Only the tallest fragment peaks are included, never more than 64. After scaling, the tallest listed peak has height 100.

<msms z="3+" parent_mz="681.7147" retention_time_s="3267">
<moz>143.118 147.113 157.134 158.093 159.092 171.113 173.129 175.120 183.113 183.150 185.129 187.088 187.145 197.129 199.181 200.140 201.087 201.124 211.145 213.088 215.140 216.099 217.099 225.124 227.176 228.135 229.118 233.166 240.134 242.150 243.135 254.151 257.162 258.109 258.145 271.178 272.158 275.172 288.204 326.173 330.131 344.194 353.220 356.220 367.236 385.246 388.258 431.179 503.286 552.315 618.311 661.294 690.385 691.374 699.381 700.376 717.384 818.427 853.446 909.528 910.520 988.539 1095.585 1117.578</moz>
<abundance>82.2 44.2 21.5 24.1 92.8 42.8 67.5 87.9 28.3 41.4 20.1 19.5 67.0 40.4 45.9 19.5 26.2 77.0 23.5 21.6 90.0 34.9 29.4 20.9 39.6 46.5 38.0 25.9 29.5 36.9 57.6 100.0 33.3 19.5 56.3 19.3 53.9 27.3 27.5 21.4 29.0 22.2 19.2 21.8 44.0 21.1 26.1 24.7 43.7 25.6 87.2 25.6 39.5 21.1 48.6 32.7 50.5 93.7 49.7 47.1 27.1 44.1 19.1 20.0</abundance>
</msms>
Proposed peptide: GLTLIELWEGLTVDDIQK
Match probability: 99%
Mods: none | Calculated mass: 2042.0936 Da | Error: +14.0 ppm | Neutral mass: 2042.122 Da | Residues the ladder does not order: G1-L2, I5-W8, G10-L11
Fragment assignments:
y(1)+: 147.113
y(2)+: 275.172
y(3)+: 388.258
y(4)+: 503.286
y(5)+: 618.311
y(6)+: 717.384
y(7)+: 818.427
y(9)+: 988.539
y(10)+: 1117.578
b(2)+: 171.113
b(3)+: 272.158
b(4)+: 385.246
y(2)-H2O+: 257.162
y(2)-NH3+: 258.145
b(3)-H2O+: 254.151
b(4)-H2O+: 367.236
a(2)+: 143.118
VDD internal: 330.131
LIE internal: 356.220
TVDD internal: 431.179
immonium W: 159.092

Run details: Species listed for the study: Rattus norvegicus and Cavia porcellus. Conditions of this sample: run type: fraction series; material: cochlea (whole tissue); health: healthy; extract: SDS-PAGE in-gel trypsin digest; fraction: gel slice 4. The protease here was trypsin. Spectra from Q Exactive, fragmentation method HCD.